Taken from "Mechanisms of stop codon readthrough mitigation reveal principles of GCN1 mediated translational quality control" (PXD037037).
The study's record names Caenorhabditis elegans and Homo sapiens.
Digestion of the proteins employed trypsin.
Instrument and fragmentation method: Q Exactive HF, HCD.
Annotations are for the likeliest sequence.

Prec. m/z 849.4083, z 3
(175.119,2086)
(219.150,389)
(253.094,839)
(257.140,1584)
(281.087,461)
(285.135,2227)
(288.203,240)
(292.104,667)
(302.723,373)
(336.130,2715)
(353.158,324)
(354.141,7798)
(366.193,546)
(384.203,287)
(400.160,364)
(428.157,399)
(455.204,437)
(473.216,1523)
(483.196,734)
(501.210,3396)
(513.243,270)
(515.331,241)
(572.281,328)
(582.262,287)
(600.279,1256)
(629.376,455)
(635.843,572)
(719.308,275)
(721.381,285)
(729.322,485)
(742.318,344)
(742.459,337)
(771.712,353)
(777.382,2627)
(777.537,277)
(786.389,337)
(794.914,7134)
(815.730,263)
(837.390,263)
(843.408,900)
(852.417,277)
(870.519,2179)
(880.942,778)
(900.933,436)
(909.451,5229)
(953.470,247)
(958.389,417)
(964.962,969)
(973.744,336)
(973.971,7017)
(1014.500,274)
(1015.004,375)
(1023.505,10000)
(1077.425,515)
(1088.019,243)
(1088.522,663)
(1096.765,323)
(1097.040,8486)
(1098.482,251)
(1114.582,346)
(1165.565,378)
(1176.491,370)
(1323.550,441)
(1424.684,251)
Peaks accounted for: y1+ +R at 175.119 | y2+ +L at 288.203 | y4+ +NL at 515.331 | y5+ +N at 629.376 | y6+ +I at 742.459 | y7+ +Q at 870.519 | y9+ +ED at 1114.582 | y10++ +R at 635.843 | y12++ +GN at 721.381 | y13++ +F at 794.914 | y15++ +GD at 880.942 | y16++ +G at 909.451 | y17++ +E at 973.971 | y18++ +V at 1023.505 | y19++ +F at 1097.040 | y20++ +H at 1165.565 | y20+++ at 777.382 | y21+++ +N[+0.9840] at 815.730 | b3+ +TN[+0.9840]H at 354.141 | b4+ +F at 501.210 | b5+ +V at 600.279 | b6+ +E at 729.322 | b9+ +GGD at 958.389 | y16-NH3++ at 900.933 | y17-H2O++ at 964.962 | y18-H2O++ at 1014.500 | y19-NH3++ at 1088.522 | b3-H2O+ at 336.130 | b4-H2O+ at 483.196 | b5-H2O+ at 582.262 | a4+ at 473.216 | a5+ at 572.281 | precursor-H2O+++ at 843.408 | int. N[+0.9840]H at 253.094 | int. HF-CO at 257.140 | int. HF at 285.135 | int. HFV at 384.203 | int. N[+0.9840]HF at 400.160 | int. HFVE at 513.243 | y18-H2O++ M+1 at 1015.004
Call: TN[+0.9840]HFVEGGDFGNREDQINNLLR
Match confidence: very likely, 95%
Mods: deamidation on N2
Share of listed intensity explained: 90%
Bonds covered: 17 of 21
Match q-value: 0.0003
Protein: Large ribosomal subunit protein uL30 (rpl-7, O01802)
Organism: Caenorhabditis elegans
Residues the ladder does not order: G8-D9, G11-N12, E14-D15, N19-L20